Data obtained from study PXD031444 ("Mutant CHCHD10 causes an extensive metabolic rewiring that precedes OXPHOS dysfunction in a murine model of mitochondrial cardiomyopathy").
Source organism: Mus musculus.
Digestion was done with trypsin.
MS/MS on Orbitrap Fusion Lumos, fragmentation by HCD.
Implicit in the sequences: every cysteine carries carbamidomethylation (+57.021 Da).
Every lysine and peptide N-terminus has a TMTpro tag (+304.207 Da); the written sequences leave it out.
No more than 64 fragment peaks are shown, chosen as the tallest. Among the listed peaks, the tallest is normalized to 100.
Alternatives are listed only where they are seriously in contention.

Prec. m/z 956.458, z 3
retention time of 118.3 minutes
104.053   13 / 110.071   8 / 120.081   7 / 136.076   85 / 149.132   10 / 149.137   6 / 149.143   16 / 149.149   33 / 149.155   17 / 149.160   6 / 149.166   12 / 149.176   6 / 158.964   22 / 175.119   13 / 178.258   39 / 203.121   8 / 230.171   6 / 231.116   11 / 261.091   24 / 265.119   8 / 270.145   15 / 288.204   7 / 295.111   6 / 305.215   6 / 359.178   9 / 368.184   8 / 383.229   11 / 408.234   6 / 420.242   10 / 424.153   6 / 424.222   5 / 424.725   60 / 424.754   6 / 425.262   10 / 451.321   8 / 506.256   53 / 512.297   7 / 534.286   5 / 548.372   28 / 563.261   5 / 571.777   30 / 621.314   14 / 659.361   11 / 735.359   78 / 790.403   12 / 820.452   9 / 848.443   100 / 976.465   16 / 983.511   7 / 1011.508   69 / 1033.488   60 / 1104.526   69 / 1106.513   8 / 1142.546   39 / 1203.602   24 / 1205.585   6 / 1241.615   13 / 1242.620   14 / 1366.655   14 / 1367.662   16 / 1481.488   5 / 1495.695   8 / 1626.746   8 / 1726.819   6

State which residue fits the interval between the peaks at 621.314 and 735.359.
The difference is 114.045, which corresponds to asparagine (N), residue mass 114.043.

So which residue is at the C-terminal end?
R, arginine.

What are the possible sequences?
DNSNLYMVMEYVAGGEMFSHLR
Posterior probability: 99%

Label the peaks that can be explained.
m/z 104.053: Imm-M
m/z 110.071: Imm-H
m/z 120.081: Imm-F
m/z 136.076: Imm-Y
m/z 175.119: y1+
m/z 203.121: internal-MV-CO
m/z 231.116: internal-MV
m/z 261.091: internal-ME
m/z 288.204: y2+
m/z 295.111: internal-YM
m/z 305.215: whole tag
m/z 408.234: y3-NH3+
m/z 420.242: b1+
m/z 424.153: internal-MEY
m/z 425.262: y3+
m/z 512.297: y4+
m/z 534.286: b2+
m/z 621.314: b3+
m/z 659.361: y5+
m/z 735.359: b4+
m/z 790.403: y6+
m/z 820.452: a5+
m/z 848.443: b5+
m/z 976.465: y8+
m/z 983.511: a6+
m/z 1011.508: b6+
m/z 1033.488: y9+
m/z 1104.526: y10+
m/z 1142.546: b7+
m/z 1203.602: y11+
m/z 1241.615: b8+
m/z 1242.620: b8+ isotope
m/z 1366.655: y12+
m/z 1367.662: y12+ isotope
m/z 1495.695: y13+
m/z 1626.746: y14+

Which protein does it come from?
cAMP-dependent protein kinase catalytic subunit alpha (Prkaca, P05132), residues 113 to 134.

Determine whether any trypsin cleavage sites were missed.
No missed cleavages.

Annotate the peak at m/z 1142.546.
Ion b7+ is the peak at m/z 1142.546: the first 7 residues (DNSNLYM), charge 1+.